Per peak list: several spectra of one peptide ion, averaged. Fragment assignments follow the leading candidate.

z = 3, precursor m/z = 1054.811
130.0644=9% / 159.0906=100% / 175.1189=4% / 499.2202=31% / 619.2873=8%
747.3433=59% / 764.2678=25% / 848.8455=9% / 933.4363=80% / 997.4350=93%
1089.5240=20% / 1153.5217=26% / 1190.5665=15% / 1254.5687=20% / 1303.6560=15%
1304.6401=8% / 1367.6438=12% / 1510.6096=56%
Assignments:
imm. W	159.0906
y1	175.1189
y9²⁺	499.2202
b5	619.2873
b6	747.3433
y9-CH4SO	933.4363
y9	997.4350
y11-CH4SO	1089.5240
y11	1153.5217
y12-CH4SO	1190.5665
y12	1254.5687
y13-CH4SO	1303.6560
y13-CH4SO M+1	1304.6401
y13	1367.6438
b13	1510.6096
Putative peptide: LPM[+15.9949]NFQPYDSDADWVITGVPFDM[+15.9949]ATSGR
Reliability: strong
Next best: none found
Molecular formula: C140H204N34O46S2 | Calculated monoisotopic mass: 3161.4110 Da | Bonds covered: 8 of 27 | From protein: Agmatinase (speB, P60651)

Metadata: Taxon: Escherichia coli. The peptide ions were fragmented by HCD.